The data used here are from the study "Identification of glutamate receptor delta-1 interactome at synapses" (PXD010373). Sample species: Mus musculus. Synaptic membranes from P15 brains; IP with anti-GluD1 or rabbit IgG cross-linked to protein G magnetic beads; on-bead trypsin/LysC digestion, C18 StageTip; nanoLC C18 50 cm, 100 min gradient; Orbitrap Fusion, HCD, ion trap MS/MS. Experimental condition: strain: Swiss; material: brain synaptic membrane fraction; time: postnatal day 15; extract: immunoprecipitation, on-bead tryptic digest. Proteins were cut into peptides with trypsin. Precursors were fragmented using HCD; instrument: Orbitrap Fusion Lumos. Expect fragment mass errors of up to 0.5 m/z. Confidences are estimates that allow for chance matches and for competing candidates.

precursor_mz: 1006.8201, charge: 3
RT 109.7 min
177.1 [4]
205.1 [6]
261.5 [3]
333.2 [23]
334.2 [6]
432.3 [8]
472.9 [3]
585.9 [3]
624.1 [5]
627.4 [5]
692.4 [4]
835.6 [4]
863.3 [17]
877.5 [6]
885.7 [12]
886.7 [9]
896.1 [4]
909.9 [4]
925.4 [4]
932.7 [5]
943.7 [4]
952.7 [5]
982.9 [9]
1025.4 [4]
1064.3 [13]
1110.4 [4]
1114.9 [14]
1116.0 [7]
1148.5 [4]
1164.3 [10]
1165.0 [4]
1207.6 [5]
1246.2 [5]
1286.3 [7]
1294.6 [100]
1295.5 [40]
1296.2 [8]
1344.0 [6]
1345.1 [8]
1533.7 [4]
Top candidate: GFQVPYVTYDEDYQQLIEDIVRDGR
Est. probability: 90%
Mods: none | Calculated mass: 3017.4407 Da | Precursor mass error: -0.7 ppm | Intensity explained: 55% | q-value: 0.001 | Organism: Mus musculus | Residues the ladder does not order: G1-F2, P5-Y6, D10-R25
Ion assignments:
177.1 [4] "a2"
205.1 [6] "b2"
261.5 [3] "unassigned"
333.2 [23] "b3"
334.2 [6] "unassigned"
432.3 [8] "b4"
472.9 [3] "unassigned"
585.9 [3] "unassigned"
624.1 [5] "unassigned"
627.4 [5] "unassigned"
692.4 [4] "b6"
835.6 [4] "unassigned"
863.3 [17] "y21+++"
877.5 [6] "unassigned"
885.7 [12] "unassigned"
886.7 [9] "unassigned"
896.1 [4] "y22+++"
909.9 [4] "unassigned"
925.4 [4] "unassigned"
932.7 [5] "unassigned"
943.7 [4] "unassigned"
952.7 [5] "unassigned"
982.9 [9] "y16++"
1025.4 [4] "unassigned"
1064.3 [13] "y17++"
1110.4 [4] "unassigned"
1114.9 [14] "y18++"
1116.0 [7] "unassigned"
1148.5 [4] "unassigned"
1164.3 [10] "y19++"
1165.0 [4] "unassigned"
1207.6 [5] "unassigned"
1246.2 [5] "unassigned"
1286.3 [7] "unassigned"
1294.6 [100] "y21++"
1295.5 [40] "unassigned"
1296.2 [8] "unassigned"
1344.0 [6] "y22++"
1345.1 [8] "unassigned"
1533.7 [4] "unassigned"